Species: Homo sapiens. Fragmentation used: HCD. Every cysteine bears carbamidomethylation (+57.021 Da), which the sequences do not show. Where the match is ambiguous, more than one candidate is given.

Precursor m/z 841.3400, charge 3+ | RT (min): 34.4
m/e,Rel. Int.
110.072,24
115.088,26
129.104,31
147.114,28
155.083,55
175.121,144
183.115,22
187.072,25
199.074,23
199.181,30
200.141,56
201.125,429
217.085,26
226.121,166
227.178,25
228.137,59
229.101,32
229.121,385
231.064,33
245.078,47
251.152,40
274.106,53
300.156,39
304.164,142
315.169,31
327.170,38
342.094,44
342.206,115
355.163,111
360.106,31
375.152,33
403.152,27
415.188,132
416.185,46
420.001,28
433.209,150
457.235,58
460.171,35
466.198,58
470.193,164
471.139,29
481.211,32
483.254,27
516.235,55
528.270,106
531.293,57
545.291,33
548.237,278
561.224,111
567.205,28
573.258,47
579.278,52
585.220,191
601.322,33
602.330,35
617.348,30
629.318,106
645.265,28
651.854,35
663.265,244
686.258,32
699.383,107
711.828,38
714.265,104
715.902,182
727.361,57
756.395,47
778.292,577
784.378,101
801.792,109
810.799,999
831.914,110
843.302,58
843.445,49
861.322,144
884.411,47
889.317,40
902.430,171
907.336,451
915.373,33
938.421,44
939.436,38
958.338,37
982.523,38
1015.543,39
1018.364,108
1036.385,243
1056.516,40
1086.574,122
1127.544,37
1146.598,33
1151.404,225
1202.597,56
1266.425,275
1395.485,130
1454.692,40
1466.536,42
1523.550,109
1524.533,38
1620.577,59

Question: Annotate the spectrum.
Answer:
m/z 175.121: y1
m/z 304.164: y2
m/z 433.209: y3
m/z 548.237: y4
m/z 663.265: y5
m/z 778.292: y6
m/z 907.336: y7
m/z 1036.385: y8
m/z 1151.404: y9
m/z 1266.425: y10
m/z 1395.485: y11
m/z 1466.536: y12
m/z 1523.550: y13
m/z 1620.577: y14
m/z 810.799: y14++
m/z 861.322: y15++
m/z 229.121: b2
m/z 342.206: b3
m/z 457.235: b4
m/z 528.270: b5
m/z 629.318: b6
m/z 902.430: b9
m/z 1127.544: b12
m/z 416.185: y3-NH3
m/z 645.265: y5-H2O
m/z 889.317: y7-H2O
m/z 1018.364: y8-H2O
m/z 567.205: y9-H2O++
m/z 801.792: y14-H2O++
m/z 884.411: b9-H2O
m/z 201.125: a2
m/z 601.322: a6
m/z 155.083: internal-PG
m/z 187.072: internal-DA
m/z 199.074: internal-DT-H2O
m/z 199.181: internal-LI-CO
m/z 217.085: internal-DT
m/z 226.121: internal-PGA
m/z 227.178: internal-LI
m/z 231.064: internal-DD
m/z 245.078: internal-ED
m/z 274.106: internal-TGD
m/z 300.156: internal-IDA
m/z 327.170: internal-TPGA
m/z 342.094: internal-EDD-H2O
m/z 355.163: internal-PGAE
m/z 360.106: internal-EDD
m/z 375.152: internal-TGDT
m/z 470.193: internal-PGAED
m/z 585.220: internal-PGAEDD

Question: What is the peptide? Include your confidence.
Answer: DLIDATGDTPGAEDDEEDDDEER
Probability correct: 0.99

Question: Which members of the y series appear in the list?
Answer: y1, y2, y3, y4, y5, y6, y7, y8, y9, y10, y11, y12, y13, y14 and y15.

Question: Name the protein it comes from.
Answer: C-Jun-amino-terminal kinase-interacting protein 1 (MAPK8IP1, Q9UQF2), residues 95 to 117.

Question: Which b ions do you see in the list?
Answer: b2, b3, b4, b5, b6, b9 and b12.